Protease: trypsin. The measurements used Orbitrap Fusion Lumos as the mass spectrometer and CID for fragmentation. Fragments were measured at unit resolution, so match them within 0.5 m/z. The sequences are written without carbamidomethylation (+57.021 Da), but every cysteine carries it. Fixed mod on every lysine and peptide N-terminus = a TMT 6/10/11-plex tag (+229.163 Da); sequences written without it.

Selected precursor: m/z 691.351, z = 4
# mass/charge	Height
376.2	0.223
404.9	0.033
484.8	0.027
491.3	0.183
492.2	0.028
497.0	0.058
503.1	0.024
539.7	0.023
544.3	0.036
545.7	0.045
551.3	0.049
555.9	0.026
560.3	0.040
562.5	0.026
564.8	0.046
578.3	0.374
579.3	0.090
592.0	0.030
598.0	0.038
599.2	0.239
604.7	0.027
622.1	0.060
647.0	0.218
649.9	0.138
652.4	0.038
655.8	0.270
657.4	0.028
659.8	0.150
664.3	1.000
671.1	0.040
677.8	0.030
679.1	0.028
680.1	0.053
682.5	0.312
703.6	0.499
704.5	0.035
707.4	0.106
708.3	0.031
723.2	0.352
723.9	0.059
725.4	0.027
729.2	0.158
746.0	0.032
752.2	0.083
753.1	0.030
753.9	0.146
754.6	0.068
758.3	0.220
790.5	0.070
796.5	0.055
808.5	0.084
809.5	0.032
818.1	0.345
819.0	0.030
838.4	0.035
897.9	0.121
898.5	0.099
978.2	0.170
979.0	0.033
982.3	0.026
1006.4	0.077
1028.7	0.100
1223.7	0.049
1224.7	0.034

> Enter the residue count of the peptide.
Its length is 17 residues.

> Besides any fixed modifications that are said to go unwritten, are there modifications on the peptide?
No modification to report.

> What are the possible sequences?
AEKYNEVLTQCCTESDK (near certain)

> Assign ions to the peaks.
376.2 -> y1 | 491.3 -> y2 | 578.3 -> y3 | 707.4 -> y4 | 484.8 -> y6 2+ | 647.0 -> b7 2+ | 703.6 -> b8 2+ | 753.9 -> b9 2+ | 818.1 -> b10 2+ | 978.2 -> b12 2+ | 1028.7 -> b13 2+ | 560.3 -> y3-H2O | 897.9 -> b11 2+ or y13-H2O 2+ | 492.2 -> y2 iso1 | 579.3 -> y3 iso1 | 708.3 -> y4 iso1